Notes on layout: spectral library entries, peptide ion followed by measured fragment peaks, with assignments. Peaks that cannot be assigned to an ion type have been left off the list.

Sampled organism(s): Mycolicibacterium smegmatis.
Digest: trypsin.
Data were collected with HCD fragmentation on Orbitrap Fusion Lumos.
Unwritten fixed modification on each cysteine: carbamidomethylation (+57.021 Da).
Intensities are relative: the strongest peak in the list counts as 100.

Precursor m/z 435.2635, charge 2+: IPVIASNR
- (158.0918,15) <y1-NH3>
- (175.1180,26) <y1>
- (211.1431,22) <b2>
- (310.2108,19) <b3>
- (378.7202,48) <y7++>
- (447.2287,44) <y4>
- (560.3124,100) <y5>
- (659.3802,45) <y6>
- (756.4337,22) <y7>
Probability: 0.99

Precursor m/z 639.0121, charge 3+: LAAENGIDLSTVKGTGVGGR
- (157.1330,55) <a2>
- (173.0910,12) <int(AE-CO)>
- (185.1276,52) <b2>
- (201.0867,13) <int(AE)>
- (256.1647,19) <b3>
- (445.2494,10) <y5>
- (509.7826,11) <y11++>
- (566.3253,23) <y12++>
- (603.3185,56) <y7>
- (623.8395,64) <y13++>
- (680.3825,19) <y14++>
- (708.8915,71) <y15++>
- (731.4102,25) <y8>
- (765.9124,89) <y16++>
- (830.4340,34) <y17++>
- (865.9528,100) <y18++>
- (901.4709,64) <y19++>
- (1018.5588,29) <y11>
- (1131.6482,22) <y12>
- (1246.6599,12) <y13>
Probability: 0.99